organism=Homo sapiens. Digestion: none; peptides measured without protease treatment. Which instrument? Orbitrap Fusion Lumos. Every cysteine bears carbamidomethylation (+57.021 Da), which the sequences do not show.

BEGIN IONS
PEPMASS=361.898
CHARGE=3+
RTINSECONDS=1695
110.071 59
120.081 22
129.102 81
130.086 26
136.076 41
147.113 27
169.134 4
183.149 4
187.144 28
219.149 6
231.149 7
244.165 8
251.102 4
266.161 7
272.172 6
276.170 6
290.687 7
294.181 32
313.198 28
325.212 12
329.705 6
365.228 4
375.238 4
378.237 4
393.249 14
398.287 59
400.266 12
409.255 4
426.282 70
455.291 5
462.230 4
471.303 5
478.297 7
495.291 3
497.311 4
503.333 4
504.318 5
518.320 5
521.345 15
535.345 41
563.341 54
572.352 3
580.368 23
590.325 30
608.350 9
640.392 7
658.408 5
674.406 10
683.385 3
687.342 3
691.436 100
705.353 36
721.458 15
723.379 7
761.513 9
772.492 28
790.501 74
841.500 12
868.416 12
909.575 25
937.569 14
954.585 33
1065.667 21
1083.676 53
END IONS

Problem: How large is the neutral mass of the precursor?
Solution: 1082.672 Da, calculated as (m/z − 1.00728) × 3.

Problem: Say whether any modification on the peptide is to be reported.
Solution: No, there is none to report.

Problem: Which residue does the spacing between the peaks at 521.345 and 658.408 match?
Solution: Between the peaks lies a gap of 137.063, matching histidine (H), for which the residue mass is 137.059.

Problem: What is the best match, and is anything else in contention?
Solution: RVGLHKVFK
Reliability: confident, 99%

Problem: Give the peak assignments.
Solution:
110.071 imm. H
120.081 b2-NH3 2+
129.102 y1-H2O
130.086 y1-NH3
147.113 y1
266.161 internal HK
276.170 y2-H2O
294.181 y2
313.198 b3
329.705 y5 2+
365.228 internal HKV
375.238 y3-H2O
393.249 y3
398.287 a4
409.255 b4-NH3
426.282 b4
503.333 y4-H2O
504.318 y4-NH3
521.345 y4
535.345 a5
563.341 b5
658.408 y5
674.406 b6-NH3
691.436 b6
772.492 b7-H2O
790.501 b7
909.575 a8
937.569 b8
1083.676 parent

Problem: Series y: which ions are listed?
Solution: y1, y2, y3, y4 and y5.